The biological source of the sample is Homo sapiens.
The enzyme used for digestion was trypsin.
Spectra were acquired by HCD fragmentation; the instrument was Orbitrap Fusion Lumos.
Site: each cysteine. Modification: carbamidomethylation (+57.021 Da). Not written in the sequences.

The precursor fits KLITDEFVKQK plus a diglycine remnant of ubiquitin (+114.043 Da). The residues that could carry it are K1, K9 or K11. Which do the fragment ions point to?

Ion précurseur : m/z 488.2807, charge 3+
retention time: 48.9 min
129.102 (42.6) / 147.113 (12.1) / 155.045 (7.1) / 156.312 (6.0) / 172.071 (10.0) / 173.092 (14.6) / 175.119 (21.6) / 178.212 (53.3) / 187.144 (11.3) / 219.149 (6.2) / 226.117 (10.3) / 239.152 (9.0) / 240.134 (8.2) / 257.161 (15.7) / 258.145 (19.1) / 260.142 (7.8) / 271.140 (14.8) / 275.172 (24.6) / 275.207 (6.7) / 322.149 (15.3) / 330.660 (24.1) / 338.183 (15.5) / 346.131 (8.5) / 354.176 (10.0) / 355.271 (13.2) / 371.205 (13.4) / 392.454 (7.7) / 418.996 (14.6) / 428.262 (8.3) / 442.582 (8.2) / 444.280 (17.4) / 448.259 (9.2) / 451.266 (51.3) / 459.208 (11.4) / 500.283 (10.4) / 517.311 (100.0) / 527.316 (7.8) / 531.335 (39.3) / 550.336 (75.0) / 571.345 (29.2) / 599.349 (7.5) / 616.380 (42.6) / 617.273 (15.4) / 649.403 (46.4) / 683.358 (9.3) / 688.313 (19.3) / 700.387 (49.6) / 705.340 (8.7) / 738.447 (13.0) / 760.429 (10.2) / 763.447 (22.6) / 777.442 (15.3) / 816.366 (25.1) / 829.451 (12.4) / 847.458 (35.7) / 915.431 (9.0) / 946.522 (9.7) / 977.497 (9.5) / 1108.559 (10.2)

Assigned site K9: KLITDEFVK(gg)QK. The ions y1 at 147.113 and y2 at 275.172 fit K9 and not K11. Localization to K9 is in line with y3 at 517.311, y4 at 616.380 and b6 at 700.387; localization to K1 is not.

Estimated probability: 0.99
Ion assignments: y1-18 at 129.102, y1 at 147.113, y2-18 at 257.161, y2-17 at 258.145, y2 at 275.172, b3 at 355.271, int(ITDE) at 459.208, y3-17 at 500.283, y3 at 517.311, b5 at 571.345, y4-17 at 599.349, y4 at 616.380, b6-17 at 683.358, b6 at 700.387, y5 at 763.447, b7-18 at 829.451, b7 at 847.458, b8 at 946.522, y8 at 1108.559